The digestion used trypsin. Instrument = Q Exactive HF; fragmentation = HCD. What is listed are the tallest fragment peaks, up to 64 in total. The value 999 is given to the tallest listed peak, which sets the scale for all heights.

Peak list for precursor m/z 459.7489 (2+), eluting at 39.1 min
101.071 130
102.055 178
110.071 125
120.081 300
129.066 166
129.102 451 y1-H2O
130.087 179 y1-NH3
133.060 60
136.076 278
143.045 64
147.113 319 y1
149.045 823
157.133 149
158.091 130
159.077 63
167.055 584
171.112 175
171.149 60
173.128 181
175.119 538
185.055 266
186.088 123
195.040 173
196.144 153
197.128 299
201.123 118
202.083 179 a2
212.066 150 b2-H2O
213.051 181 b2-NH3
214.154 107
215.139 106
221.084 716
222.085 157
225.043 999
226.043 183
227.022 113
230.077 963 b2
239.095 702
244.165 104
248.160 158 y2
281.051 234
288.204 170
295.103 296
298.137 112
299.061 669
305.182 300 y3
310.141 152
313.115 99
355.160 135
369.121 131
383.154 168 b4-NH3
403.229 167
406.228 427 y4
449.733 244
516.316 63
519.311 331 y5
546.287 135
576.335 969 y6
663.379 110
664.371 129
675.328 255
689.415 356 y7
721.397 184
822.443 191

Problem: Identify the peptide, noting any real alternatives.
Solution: DNLGLTGTK (confidence 0.99)

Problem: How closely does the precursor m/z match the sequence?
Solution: Referenced to the computed m/z of 459.7482, the error is +1.6 ppm.